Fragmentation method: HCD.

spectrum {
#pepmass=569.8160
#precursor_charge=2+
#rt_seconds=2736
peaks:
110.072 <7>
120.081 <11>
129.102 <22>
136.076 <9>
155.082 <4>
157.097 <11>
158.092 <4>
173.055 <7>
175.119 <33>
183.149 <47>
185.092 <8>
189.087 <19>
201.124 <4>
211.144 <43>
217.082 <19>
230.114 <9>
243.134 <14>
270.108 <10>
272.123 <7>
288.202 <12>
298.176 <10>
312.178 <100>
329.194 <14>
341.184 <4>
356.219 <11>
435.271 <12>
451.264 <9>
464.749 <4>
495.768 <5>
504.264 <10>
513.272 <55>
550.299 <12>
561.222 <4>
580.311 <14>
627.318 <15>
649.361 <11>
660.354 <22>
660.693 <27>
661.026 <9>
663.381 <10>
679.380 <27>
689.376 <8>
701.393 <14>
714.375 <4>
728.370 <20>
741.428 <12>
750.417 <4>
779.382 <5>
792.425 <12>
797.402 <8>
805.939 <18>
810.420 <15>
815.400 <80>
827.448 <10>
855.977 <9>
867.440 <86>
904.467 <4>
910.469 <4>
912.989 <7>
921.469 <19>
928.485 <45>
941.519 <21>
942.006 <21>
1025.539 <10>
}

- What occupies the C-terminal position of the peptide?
  R, that is, arginine.

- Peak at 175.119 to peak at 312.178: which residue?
  The spacing comes out at 137.059. That corresponds to histidine (H), residue mass 137.059.

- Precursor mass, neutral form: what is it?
  By the relation M = (m/z − 1.00728) × 2, M is 1137.617 Da.

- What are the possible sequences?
  1. LPLSTSLDHR (prob. 99%)

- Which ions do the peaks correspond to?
  110.072 immonium H, 158.092 y1-NH3, 175.119 y1, 183.149 a2, 189.087 ST internal, 201.124 LS internal, 211.144 b2, 298.176 PLS internal, 312.178 y2, 464.749 y8²⁺, 504.264 y9-H2O²⁺, 513.272 y9²⁺, 627.318 y5, 728.370 y6, 815.400 y7, 827.448 b8, 910.469 y8-H2O, 928.485 y8, 1025.539 y9
Probably co-isolated: DGVGMVEYLR (2+), giving 173.055 b2, 272.123 b3, 288.202 y2, 451.264 y3, 580.311 y4, 679.380 y5, 810.420 y6, 867.440 y7